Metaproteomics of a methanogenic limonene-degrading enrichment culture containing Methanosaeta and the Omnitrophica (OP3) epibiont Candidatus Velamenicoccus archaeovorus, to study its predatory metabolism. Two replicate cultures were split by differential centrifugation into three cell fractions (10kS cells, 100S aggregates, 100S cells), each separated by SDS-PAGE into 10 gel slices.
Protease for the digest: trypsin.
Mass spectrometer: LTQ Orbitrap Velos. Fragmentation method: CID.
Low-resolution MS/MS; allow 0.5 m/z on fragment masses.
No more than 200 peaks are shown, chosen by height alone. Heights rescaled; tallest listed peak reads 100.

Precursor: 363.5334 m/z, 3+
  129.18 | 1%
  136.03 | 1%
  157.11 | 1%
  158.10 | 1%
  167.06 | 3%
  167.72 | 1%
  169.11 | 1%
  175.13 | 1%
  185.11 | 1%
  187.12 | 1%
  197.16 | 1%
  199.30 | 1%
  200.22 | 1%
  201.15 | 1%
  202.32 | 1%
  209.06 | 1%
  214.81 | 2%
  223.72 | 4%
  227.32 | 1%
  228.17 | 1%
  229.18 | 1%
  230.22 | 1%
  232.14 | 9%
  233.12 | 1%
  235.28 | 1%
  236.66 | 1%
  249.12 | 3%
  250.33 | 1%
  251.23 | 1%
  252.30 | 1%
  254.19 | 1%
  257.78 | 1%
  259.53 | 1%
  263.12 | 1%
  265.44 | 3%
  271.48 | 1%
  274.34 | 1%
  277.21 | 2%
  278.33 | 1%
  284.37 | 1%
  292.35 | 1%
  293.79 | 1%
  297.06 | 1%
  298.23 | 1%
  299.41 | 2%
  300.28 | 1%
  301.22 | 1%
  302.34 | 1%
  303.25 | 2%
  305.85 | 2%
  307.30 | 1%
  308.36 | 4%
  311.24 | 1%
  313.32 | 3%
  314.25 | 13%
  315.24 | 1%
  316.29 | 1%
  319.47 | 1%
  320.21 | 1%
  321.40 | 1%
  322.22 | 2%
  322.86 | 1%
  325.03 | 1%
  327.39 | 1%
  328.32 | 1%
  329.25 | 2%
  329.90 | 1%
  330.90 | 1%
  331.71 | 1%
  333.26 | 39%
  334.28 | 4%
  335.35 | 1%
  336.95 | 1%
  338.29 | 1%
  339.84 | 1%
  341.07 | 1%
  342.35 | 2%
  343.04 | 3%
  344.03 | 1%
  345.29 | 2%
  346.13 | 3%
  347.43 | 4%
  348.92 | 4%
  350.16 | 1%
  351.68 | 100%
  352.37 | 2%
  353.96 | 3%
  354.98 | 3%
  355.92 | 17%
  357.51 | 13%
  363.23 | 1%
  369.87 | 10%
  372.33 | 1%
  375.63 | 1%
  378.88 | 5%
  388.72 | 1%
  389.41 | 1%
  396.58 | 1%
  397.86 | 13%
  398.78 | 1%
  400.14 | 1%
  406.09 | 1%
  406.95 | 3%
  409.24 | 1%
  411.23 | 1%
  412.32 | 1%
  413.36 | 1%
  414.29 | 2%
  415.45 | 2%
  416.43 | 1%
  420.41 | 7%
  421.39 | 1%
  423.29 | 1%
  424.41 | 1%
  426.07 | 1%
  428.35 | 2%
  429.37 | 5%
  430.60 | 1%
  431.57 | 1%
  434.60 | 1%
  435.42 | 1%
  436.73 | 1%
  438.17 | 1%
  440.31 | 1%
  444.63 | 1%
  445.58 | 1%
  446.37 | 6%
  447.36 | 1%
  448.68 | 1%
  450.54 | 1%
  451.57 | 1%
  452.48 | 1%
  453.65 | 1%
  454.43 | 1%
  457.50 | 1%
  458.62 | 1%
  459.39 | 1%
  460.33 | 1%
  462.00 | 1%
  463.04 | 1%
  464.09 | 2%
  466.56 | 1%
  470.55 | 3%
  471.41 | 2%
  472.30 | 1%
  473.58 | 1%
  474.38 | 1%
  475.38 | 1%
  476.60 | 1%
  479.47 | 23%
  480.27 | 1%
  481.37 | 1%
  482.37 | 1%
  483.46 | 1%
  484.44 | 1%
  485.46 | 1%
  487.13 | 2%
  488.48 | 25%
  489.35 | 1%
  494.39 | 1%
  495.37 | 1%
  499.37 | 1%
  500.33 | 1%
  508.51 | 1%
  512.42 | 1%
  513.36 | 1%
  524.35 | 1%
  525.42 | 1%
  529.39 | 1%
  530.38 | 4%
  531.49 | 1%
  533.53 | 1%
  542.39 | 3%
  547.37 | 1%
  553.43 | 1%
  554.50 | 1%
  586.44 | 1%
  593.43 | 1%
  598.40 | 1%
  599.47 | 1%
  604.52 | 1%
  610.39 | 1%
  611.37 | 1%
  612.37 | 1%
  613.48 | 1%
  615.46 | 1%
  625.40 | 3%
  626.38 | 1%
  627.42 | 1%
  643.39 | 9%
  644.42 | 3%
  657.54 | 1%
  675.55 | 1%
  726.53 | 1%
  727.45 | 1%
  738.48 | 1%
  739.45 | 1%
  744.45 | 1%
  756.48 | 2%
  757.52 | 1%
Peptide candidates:
1. IYHAGTLTGR - 0.99
Elemental formula: C48H77N15O14
Precursor error: +0.9 ppm
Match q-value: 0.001
Order taken from the database: A4-G5, G9-R10
Peak labels: 333.26 y3 | 488.48 y9^2+ | 479.47 y9-18^2+ | 397.86 y8-18^2+ | 357.51 precursor-18^3+ | 369.87 b7-18^2+ | 232.14 y2 | 643.39 b6 | 446.37 y4 | 378.88 b7^2+ | 625.40 b6-18 | 406.95 y8^2+ | 542.39 b5 | 644.42 b6 isotope | 414.29 b3 | 322.22 b6^2+ | 277.21 b2 | 756.48 b7 | 626.38 b6-18 isotope | 447.36 y4 isotope | 757.52 b7 isotope